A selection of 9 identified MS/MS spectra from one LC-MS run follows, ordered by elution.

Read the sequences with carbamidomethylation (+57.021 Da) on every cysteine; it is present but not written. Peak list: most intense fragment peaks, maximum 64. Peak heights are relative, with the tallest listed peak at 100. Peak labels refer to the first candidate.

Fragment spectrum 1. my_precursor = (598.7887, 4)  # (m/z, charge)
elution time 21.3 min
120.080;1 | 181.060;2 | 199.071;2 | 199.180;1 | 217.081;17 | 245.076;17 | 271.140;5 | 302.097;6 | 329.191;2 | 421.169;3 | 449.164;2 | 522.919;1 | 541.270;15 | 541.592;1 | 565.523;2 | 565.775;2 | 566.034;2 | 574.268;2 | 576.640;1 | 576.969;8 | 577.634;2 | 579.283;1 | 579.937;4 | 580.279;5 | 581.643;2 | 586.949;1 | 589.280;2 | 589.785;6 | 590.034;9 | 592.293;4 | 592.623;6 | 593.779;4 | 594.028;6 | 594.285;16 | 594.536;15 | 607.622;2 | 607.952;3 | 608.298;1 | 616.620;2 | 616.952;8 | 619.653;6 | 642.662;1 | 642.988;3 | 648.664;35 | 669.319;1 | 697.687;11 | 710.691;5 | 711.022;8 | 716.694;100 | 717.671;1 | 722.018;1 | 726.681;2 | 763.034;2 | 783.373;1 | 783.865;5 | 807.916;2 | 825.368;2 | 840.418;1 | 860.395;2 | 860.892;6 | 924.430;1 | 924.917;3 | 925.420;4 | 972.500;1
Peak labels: 120.080 Imm-F | 217.081 a2+ | 245.076 b2+ | 302.097 b3+ | 421.169 a4+ | 449.164 b4+ | 581.643 y15+++ | 594.285 parent-H2O++++ | 594.536 parent-NH3++++ | 607.952 b16+++ | 619.653 y16+++ | 648.664 y17+++ | 697.687 y18+++ | 716.694 y19+++ | 807.916 y14++ | 972.500 y17++
Candidate: DEGFSNQSSHLQVHRVHTGEK
Estimated probability: 90%
Chemical formula: C100H154N34O35
Theoretical neutral mass: 2391.1316 Da
Neutral mass: 2391.126 Da
Stretches of unproven order: D1-E2, S8-V16, H17-K21

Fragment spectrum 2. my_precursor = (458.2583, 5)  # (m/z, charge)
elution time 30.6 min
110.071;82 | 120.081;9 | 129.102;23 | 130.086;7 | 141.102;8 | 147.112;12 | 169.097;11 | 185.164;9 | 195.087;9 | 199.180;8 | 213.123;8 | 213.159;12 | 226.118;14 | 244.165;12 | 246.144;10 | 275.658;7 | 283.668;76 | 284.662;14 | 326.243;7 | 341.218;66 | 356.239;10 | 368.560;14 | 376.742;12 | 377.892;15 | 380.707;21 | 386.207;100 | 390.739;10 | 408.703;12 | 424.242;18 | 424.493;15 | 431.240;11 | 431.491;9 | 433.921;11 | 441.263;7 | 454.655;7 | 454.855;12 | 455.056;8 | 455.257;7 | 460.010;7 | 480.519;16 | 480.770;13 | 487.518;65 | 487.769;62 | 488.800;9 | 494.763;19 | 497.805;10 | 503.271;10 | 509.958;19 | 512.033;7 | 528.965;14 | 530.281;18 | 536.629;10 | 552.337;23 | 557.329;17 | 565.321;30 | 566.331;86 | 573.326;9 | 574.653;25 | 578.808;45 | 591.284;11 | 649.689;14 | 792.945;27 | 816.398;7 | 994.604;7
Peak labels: 110.071 Imm-H | 129.102 y1-H2O+ | 130.086 y1-NH3+ | 141.102 internal-PA-CO | 147.112 y1+ | 169.097 internal-PA | 185.164 internal-LV-CO | 195.087 internal-GH | 213.159 internal-LV | 226.118 internal-PQ | 244.165 y2+ | 275.658 b5-H2O++ | 283.668 y5++ | 284.662 b5++ | 326.243 internal-LVI | 341.218 y3+ | 356.239 b3+ | 377.892 b10+++ | 380.707 y7++ | 386.207 y11+++ | 390.739 b7++ | 433.921 b12+++ | 454.655 parent-H2O^5 | 454.855 parent-NH3^5 | 455.056 parent-NH3^5 isotope | 455.257 parent-NH3^5 2nd isotope | 488.800 b9-H2O++ | 494.763 y9++ | 497.805 b9++ | 503.271 y14+++ | 509.958 b14+++ | 528.965 b15+++ | 530.281 y10++ | 557.329 b10-H2O++ | 566.331 y5+ | 574.653 b16+++ | 578.808 y11++ | 591.284 internal-PALDGH | 649.689 b18+++ | 792.945 b15++ | 994.604 b9+
Candidate: RAKPDLVITHPALDGHPQPPK
Estimated probability: 99%
Chemical formula: C103H167N31O28
Theoretical neutral mass: 2286.2597 Da
Neutral mass: 2286.255 Da
Stretches of unproven order: R1-K3, P4-D5, L6-V7, I8-T9, L13-D14, P17-Q18

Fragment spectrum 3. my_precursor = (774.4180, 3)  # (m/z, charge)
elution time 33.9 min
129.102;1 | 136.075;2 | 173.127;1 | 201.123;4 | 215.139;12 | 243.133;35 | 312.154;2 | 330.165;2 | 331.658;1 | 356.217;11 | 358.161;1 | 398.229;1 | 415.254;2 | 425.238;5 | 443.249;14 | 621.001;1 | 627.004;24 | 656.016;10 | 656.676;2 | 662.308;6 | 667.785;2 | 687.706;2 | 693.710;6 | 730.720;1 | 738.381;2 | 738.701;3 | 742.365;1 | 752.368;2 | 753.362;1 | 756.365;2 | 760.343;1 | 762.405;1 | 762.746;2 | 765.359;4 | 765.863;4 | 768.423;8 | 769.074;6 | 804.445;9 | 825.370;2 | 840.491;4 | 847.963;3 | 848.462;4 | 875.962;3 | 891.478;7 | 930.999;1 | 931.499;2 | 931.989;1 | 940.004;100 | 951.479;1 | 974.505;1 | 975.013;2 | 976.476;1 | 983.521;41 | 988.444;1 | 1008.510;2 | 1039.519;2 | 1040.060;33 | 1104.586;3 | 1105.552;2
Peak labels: 129.102 y1-H2O+ | 173.127 internal-LS-CO | 201.123 internal-LS | 215.139 a2+ | 243.133 b2+ | 312.154 internal-ELS-H2O | 330.165 internal-ELS | 356.217 b3+ | 415.254 a4+ | 425.238 b4-H2O+ | 443.249 b4+ | 656.016 y18+++ | 693.710 y19+++ | 804.445 y14++ | 840.491 y7+ | 847.963 y15++ | 848.462 y15++ isotope | 891.478 y16++ | 930.999 y17-H2O++ | 931.499 y17-NH3++ | 940.004 y17++ | 975.013 y18-NH3++ | 983.521 y18++ | 1040.060 y19++ | 1104.586 y20++
Candidate: LELSPSSPAQVRTDLPERPTK
Estimated probability: 90%
Chemical formula: C100H169N29O34
Theoretical neutral mass: 2320.2387 Da
Neutral mass: 2320.232 Da
Stretches of unproven order: P8-D14, L15-K21

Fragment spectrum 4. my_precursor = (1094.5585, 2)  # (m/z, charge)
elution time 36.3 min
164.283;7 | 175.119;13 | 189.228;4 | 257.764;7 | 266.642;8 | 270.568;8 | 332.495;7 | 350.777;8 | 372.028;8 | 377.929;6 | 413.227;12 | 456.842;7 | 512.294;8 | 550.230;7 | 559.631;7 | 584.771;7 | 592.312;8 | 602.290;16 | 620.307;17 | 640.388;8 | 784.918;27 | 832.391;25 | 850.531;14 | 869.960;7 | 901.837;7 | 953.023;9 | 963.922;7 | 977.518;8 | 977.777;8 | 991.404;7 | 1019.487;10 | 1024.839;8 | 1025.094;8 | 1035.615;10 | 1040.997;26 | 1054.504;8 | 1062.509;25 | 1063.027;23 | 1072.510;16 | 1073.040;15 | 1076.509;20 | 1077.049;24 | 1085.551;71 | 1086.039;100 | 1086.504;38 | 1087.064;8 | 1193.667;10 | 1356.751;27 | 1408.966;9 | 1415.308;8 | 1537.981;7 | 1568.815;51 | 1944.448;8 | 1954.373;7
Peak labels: 175.119 y1+ | 413.227 y3+ | 512.294 y4+ | 592.312 a7+ | 602.290 b7-H2O+ | 620.307 b7+ | 640.388 y5+ | 784.918 y14++ | 832.391 b9+ | 850.531 y7+ | 869.960 y16++ | 977.518 y19++ | 1035.615 y9+ | 1085.551 parent-H2O++ | 1086.039 parent-NH3++ | 1193.667 y11+ | 1356.751 y12+ | 1568.815 y14+
Candidate: FSGTGGLPDYSAANPIKVTHR
Estimated probability: 99%
Chemical formula: C97H150N28O30
Theoretical neutral mass: 2187.1073 Da
Neutral mass: 2187.102 Da
Stretches of unproven order: F1-S2, G3-G5, G6-L7, P8-D9, S11-A12, A13-N14, P15-I16, T19-H20

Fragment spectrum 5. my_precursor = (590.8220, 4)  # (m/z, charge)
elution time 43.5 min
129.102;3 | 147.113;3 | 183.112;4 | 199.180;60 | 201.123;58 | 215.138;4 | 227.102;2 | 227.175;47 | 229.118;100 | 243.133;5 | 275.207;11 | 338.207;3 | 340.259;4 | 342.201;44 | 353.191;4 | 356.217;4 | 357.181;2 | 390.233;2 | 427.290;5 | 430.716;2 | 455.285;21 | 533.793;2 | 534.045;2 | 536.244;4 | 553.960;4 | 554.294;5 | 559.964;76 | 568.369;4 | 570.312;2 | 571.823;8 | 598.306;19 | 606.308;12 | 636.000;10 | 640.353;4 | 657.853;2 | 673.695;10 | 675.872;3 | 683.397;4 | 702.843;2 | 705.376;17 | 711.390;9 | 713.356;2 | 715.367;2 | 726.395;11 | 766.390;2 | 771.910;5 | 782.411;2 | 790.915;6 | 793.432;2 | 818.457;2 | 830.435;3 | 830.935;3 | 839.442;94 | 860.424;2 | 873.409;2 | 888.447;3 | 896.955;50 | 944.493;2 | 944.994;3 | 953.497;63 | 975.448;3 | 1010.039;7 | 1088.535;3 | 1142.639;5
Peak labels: 129.102 y1-H2O+ | 147.113 y1+ | 199.180 internal-II-CO | 201.123 a2+ | 215.138 internal-EI-CO | 227.102 internal-PE | 227.175 internal-II | 229.118 b2+ | 243.133 internal-EI | 275.207 y2+ | 338.207 internal-EII-H2O | 340.259 internal-IIL | 342.201 b3+ | 353.191 y6++ | 356.217 internal-EII | 390.233 y3+ | 427.290 a4+ | 455.285 b4+ | 533.793 y19++++ | 534.045 y19++++ isotope | 536.244 internal-PETAH | 559.964 y15+++ | 568.369 b5+ | 571.823 y10++ | 598.306 y16+++ | 606.308 y5+ | 636.000 y17+++ | 640.353 y11++ | 673.695 y18+++ | 675.872 y12++ | 683.397 b6+ | 705.376 y6+ | 711.390 y19+++ | 715.367 b13++ | 726.395 y13++ | 771.910 b14++ | 790.915 y14++ | 818.457 y7+ | 830.435 y15-H2O++ | 830.935 y15-NH3++ | 839.442 y15++ | 888.447 y16-NH3++ | 896.955 y16++ | 944.493 y17-H2O++ | 944.994 y17-H2O++ isotope | 953.497 y17++ | 1010.039 y18++ | 1142.639 y10+
Candidate: VEIILDPETAHPNLIVSEDKK
Estimated probability: 99%
Chemical formula: C105H174N26O35
Theoretical neutral mass: 2359.2635 Da
Neutral mass: 2359.259 Da
Stretches of unproven order: V1-E2, P12-N13, S17-E18

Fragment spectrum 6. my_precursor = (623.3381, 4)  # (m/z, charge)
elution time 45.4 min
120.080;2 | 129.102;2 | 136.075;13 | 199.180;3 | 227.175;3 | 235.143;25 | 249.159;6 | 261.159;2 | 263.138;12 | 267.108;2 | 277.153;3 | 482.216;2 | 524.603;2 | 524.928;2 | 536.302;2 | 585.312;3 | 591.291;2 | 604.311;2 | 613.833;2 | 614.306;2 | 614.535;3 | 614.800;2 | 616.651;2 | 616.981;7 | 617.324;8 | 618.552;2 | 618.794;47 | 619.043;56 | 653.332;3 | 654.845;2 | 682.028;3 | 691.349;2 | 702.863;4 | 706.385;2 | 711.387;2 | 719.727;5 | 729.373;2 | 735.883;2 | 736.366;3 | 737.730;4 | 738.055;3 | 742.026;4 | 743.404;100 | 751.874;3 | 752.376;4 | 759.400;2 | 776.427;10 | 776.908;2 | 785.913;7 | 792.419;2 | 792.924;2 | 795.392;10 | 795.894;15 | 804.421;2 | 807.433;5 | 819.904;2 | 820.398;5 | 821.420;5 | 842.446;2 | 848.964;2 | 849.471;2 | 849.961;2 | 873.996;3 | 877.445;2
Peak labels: 120.080 Imm-F | 129.102 y1-H2O+ | 136.075 Imm-Y | 199.180 internal-II-CO | 227.175 internal-II | 235.143 a2+ | 263.138 b2+ | 482.216 internal-AICH | 682.028 y17+++ | 706.385 y6+ | 719.727 y18+++ | 729.373 b12++ | 743.404 y19+++ | 776.427 y20+++ | 776.908 b13-H2O++ | 785.913 b13++ | 807.433 y7+ | 842.446 b14++ | 873.996 y15++
Candidate: YVAICHPLRYPSIITNQFVAK
Estimated probability: 90%
Chemical formula: C116H180N30O29S
Theoretical neutral mass: 2489.3253 Da
Neutral mass: 2489.323 Da
Stretches of unproven order: C5-H6, P7-S12, N16-K21

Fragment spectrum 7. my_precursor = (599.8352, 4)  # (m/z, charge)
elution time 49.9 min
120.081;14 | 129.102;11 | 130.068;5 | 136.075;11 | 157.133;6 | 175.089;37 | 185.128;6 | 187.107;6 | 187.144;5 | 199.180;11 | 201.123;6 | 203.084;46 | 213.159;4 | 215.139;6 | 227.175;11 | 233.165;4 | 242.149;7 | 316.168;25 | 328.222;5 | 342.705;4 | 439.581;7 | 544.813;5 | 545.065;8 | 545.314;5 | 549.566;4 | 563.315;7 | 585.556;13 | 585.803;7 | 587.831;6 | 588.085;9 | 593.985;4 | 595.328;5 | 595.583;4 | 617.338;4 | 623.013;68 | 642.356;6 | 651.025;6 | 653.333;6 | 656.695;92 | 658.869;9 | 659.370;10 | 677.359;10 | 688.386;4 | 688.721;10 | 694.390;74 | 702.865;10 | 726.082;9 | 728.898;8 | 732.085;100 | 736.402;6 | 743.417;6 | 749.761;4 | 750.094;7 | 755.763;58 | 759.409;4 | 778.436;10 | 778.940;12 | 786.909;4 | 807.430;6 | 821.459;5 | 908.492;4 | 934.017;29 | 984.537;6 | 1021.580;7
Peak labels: 120.081 Imm-F | 157.133 internal-AL-CO | 175.089 a2+ | 185.128 internal-AL | 187.144 internal-LT-CO | 199.180 internal-LL-CO | 203.084 b2+ | 215.139 internal-LT | 227.175 internal-LL | 242.149 internal-QL | 316.168 b3+ | 328.222 internal-LLT | 595.328 parent-H2O++++ | 595.583 parent-NH3++++ | 623.013 y16+++ | 656.695 y17+++ | 694.390 y18+++ | 732.085 y19+++ | 743.417 y12++ | 755.763 y20+++ | 821.459 y14++ | 934.017 y16++ | 984.537 y17++ | 1021.580 b10-H2O+
Candidate: MALLTPQGVKEVFQLQRPQGR
Estimated probability: 90%
Chemical formula: C106H178N32O29S
Theoretical neutral mass: 2395.3158 Da
Neutral mass: 2395.312 Da
Stretches of unproven order: P6-Q7, G8-V9, K10-R21

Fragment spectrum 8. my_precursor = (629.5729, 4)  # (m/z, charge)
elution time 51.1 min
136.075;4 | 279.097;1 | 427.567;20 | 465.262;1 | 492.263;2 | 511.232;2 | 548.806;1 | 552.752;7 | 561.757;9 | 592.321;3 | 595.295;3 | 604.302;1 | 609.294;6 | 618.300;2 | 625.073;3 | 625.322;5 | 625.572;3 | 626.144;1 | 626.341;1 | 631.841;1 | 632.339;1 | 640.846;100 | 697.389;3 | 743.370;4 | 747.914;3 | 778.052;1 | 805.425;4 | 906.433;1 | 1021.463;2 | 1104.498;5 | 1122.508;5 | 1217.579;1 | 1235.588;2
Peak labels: 136.075 Imm-Y | 279.097 internal-YD | 427.567 y11+++ | 465.262 y12+++ | 492.263 y8++ | 511.232 b8++ | 548.806 y9++ | 552.752 b9-H2O++ | 561.757 b9++ | 592.321 y10++ | 609.294 b10-H2O++ | 618.300 b10++ | 625.073 parent-H2O++++ | 625.322 parent-NH3++++ | 625.572 parent-NH3++++ isotope | 631.841 y11-H2O++ | 632.339 y11-NH3++ | 640.846 y11++ | 697.389 y12++ | 743.370 b6+ | 747.914 y13++ | 805.425 y14++ | 906.433 b7+ | 1021.463 b8+ | 1104.498 b9-H2O+ | 1122.508 b9+ | 1217.579 b10-H2O+ | 1235.588 b10+
Candidate: YHISELYDTLPSILCQPGRPR
Estimated probability: 90%
Chemical formula: C112H175N31O33S
Theoretical neutral mass: 2514.2689 Da
Neutral mass: 2514.262 Da
Stretches of unproven order: Y1-L6, L14-R21

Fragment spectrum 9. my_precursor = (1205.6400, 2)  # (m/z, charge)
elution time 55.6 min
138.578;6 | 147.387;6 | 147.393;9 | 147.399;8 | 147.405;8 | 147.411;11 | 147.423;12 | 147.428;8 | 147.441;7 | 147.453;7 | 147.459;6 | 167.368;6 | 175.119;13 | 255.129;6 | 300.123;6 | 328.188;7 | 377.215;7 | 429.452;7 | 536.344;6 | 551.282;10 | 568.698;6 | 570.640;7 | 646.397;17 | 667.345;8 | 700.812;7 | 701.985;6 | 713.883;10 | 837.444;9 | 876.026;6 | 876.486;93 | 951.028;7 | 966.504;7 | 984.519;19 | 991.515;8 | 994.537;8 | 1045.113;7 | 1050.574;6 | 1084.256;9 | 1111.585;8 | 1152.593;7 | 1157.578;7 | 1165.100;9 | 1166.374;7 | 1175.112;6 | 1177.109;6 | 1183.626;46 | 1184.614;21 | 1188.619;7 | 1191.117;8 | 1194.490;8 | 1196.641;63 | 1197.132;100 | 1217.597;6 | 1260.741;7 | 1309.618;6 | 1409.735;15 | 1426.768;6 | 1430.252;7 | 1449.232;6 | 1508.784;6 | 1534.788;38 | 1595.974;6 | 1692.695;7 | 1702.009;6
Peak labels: 175.119 y1+ | 377.215 y3+ | 551.282 internal-PQPLD | 646.397 y5+ | 667.345 b6+ | 713.883 y12++ | 837.444 b8+ | 876.486 y7+ | 966.504 b9-H2O+ | 984.519 b9+ | 991.515 y8+ | 1050.574 y19++ | 1183.626 y10-H2O+ | 1184.614 y10-NH3+ | 1196.641 parent-H2O++ | 1197.132 parent-NH3++ | 1409.735 y12-NH3+ | 1426.768 y12+ | 1534.788 b14+
Candidate: FYLSGVGLFPQPLDTERITTR
Estimated probability: 90%
Chemical formula: C111H172N28O32
Theoretical neutral mass: 2409.2692 Da
Neutral mass: 2409.265 Da
Stretches of unproven order: F1-Y2, L3-V6, G7-L8, P10-L13, T15-E16, R17-I18

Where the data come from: Conditions of this sample: run type: standard. Fragment ions were generated by HCD. The sample consists of synthetic peptides.